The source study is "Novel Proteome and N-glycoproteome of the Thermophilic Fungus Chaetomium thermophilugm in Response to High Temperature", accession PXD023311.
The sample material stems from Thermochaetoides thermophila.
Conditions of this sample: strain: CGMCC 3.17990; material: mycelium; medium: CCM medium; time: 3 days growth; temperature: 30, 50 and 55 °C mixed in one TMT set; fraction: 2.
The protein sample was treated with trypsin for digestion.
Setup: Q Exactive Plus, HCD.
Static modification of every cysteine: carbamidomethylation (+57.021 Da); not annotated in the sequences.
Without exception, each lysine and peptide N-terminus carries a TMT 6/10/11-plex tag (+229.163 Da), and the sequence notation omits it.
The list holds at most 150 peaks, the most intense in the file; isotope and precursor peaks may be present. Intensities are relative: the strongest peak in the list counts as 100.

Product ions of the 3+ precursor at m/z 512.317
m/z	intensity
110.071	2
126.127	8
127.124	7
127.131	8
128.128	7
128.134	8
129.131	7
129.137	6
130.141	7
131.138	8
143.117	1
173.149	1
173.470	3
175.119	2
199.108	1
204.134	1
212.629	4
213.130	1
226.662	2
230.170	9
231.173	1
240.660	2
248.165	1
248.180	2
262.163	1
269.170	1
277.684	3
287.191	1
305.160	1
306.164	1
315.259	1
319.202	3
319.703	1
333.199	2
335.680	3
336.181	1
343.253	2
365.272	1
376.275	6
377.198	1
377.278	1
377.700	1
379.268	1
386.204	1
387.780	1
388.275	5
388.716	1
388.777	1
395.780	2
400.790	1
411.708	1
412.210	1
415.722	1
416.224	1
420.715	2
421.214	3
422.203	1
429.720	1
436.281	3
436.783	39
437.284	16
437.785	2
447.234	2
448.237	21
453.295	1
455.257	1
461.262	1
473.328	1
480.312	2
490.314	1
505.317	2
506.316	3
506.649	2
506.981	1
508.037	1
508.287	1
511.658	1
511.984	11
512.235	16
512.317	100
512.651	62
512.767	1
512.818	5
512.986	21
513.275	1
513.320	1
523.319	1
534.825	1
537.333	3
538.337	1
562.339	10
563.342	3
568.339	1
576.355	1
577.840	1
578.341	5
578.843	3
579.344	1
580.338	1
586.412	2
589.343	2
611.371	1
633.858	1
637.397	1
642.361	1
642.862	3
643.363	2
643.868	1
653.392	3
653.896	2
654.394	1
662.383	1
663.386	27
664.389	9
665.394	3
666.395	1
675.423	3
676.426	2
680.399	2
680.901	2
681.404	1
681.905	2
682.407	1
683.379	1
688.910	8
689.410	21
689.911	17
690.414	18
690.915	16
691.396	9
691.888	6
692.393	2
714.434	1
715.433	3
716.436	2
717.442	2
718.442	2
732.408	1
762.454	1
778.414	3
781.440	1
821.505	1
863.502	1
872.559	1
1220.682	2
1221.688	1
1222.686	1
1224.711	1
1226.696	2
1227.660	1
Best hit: GIKN[+0.9840]SAEK (99%)
PTMs: deamidation on N4; Molecular formula: C59[13C]12H122N13[15N]3O20; Species: Chaetomium thermophilum; Order taken from the database: none
Fragment matches: [(126.127, "reporter"), (127.124, "reporter"), (127.131, "reporter"), (128.128, "reporter"), (128.134, "reporter"), (129.131, "reporter"), (129.137, "reporter"), (130.141, "reporter"), (131.138, "reporter"), (230.170, "whole tag"), (231.173, "whole tag isotope"), (287.191, "b1"), (376.275, "y1"), (377.278, "y1 isotope"), (379.268, "b3^2+"), (436.783, "b4^2+"), (437.284, "b4^2+ isotope"), (437.785, "b4^2+ 2nd isotope"), (505.317, "y2"), (506.316, "prec-H2O^3+"), (506.649, "prec-H2O^3+ isotope"), (506.981, "prec-H2O^3+ 2nd isotope"), (512.317, "prec^3+"), (512.651, "prec^3+ isotope"), (512.986, "prec^3+ 2nd isotope"), (513.320, "prec^3+ 3rd isotope"), (568.339, "y6^2+"), (576.355, "y3"), (580.338, "b7^2+"), (663.386, "y4"), (664.389, "y4 isotope"), (665.394, "y4 2nd isotope"), (666.395, "y4 3rd isotope"), (778.414, "y5"), (872.559, "b4")]